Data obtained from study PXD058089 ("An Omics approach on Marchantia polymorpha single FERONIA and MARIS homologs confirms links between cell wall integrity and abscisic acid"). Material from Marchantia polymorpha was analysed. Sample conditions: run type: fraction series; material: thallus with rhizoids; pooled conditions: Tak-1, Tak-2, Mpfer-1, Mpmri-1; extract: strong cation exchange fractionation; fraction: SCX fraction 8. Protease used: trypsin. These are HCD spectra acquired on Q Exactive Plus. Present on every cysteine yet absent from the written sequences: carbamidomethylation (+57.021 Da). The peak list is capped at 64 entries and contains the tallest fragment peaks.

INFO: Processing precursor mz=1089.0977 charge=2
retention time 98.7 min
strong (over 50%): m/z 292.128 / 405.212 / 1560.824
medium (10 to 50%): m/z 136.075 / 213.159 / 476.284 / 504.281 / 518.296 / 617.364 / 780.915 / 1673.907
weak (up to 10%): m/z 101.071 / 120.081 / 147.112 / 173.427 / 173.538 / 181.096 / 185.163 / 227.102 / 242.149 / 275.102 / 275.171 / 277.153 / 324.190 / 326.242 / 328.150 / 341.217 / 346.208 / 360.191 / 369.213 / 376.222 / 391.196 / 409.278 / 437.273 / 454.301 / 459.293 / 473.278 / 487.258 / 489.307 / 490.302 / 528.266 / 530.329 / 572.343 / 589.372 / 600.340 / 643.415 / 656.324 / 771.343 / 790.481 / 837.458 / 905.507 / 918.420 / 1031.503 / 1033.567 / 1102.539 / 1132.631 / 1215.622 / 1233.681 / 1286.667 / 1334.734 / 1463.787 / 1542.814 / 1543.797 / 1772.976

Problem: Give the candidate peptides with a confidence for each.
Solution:
1) YQLVLPETTVQDFLALAQK (99%)

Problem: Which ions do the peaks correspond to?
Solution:
1560.824	y14
405.212	b3
292.128	b2
504.281	b4
1673.907	y15
136.075	Y immonium
213.159	int LV
476.284	a4
617.364	b5
780.915	y14^2
589.372	a5
341.217	int QLV
346.208	y3
837.458	y15^2
1033.567	y9
530.329	y5
454.301	int QLVL
790.481	y7
1334.734	y12
326.242	int LVL
242.149	int QL
275.102	b2-17
1772.976	y16
1233.681	y11
905.507	y8
1132.631	y10
643.415	y6
101.071	Q immonium
1543.797	y14-17
275.171	y2
459.293	y4
487.258	b4-17
600.340	b5-17
185.163	int LV-28
147.112	y1
227.102	int PE
120.081	F immonium
1542.814	y14-18
328.150	int PET
656.324	int PETTVQ
528.266	int PETTV

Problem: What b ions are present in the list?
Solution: b2, b3, b4 and b5.